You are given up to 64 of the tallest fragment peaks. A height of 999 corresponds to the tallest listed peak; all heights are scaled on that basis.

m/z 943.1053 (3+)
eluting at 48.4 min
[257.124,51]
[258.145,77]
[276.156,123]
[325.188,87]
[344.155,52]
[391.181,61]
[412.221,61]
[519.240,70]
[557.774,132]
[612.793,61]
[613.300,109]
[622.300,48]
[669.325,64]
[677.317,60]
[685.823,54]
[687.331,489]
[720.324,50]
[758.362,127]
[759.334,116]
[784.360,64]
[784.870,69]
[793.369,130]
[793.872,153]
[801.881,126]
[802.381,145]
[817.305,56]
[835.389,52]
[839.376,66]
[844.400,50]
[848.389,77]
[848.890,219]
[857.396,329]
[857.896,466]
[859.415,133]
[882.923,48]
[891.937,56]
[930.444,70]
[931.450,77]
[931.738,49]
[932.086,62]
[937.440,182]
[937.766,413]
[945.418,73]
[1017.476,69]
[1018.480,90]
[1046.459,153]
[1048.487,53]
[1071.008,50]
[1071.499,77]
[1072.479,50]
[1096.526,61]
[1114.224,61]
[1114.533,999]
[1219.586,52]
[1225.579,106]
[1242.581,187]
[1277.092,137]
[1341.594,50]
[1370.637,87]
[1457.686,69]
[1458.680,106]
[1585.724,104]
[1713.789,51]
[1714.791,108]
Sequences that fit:
- [Acetyl]-MEEGGRDKTPVQSQQPSATAPAGADEK | 99%
Modifications: acetylation on the N-terminus | Monoisotopic mass: 2826.3090 Da | Bonds covered: 16 of 26 | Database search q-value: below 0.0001 | Order not fixed by the main ion series: M1-D7, P10-V11, P21-A22, G23-A24, E26-K27
Marked peaks:
y2	276.156
y3	391.181
y5	519.240
y7	687.331
y8	758.362
y9	859.415
y10	930.444
y11	1017.476
y12	1114.533
y12^2	557.774
b7	817.305
b8	945.418
b9	1046.459
b11	1242.581
b12	1370.637
b12^2	685.823
b13	1457.686
b14	1585.724
b14^2	793.369
b15	1713.789
b15^2	857.396
b20^2	1071.008
y2-H2O	258.145
y7-H2O	669.325
y12-H2O	1096.526
y13-NH3	1225.579
y16-NH3^2	784.870
y18-NH3^2	882.923
b11-H2O^2	612.793
b12-NH3^2	677.317
b13-H2O^2	720.324
b14-H2O^2	784.360
b15-H2O^2	848.389
b15-NH3^2	848.890
precursor-NH3^3	937.440
int QQ	257.124
int PVQ	325.188
int QSQ	344.155
int PVQS	412.221
b14^2 13C	793.872
b15^2 13C	857.896
y10 13C	931.450
b13 13C	1458.680

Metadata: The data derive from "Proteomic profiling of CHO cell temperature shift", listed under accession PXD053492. Sampled organism(s): Cricetulus griseus. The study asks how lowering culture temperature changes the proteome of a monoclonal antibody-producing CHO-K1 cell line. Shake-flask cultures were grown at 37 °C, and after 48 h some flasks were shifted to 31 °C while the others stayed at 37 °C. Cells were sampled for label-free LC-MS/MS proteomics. Conditions of this sample: strain: CHO-K1 (monoclonal antibody producing); material: cells; medium: SFM-II; treatment: temperature shift to 31 °C. Proteins were subjected to digestion with trypsin. The spectra come from Orbitrap Eclipse, and fragmentation was by HCD.